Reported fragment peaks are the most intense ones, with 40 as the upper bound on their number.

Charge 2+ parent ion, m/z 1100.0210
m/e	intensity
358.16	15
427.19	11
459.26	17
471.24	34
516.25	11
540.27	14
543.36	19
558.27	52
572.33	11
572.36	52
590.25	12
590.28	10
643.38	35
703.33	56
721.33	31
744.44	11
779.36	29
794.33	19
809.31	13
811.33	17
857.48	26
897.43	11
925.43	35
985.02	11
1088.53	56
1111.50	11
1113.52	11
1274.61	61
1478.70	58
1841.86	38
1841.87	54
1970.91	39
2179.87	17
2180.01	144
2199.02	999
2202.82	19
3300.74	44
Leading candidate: VEEISYGFWDDNTALNGIR
ID confidence: high
Elemental formula: C98H143N25O33 | Intensity explained: 78% | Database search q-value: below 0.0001 | Order not shown by the fragments: V1-E2, G7-F8, D10-N12, N16-R19
Peak annotations:
b3	358.16
y4	459.26
b4	471.24
b5-H2O	540.27
b5	558.27
y5	572.36
y6	643.38
b6-H2O	703.33
b6	721.33
y7	744.44
a8	897.43
b8	925.43
y10	1088.53
b9	1111.50
y11	1274.61
y13	1478.70
y16	1841.87
y17	1970.91
precursor	2199.02

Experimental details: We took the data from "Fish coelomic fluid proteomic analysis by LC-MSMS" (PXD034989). Protease used: trypsin. Instrument of acquisition: timsTOF Pro.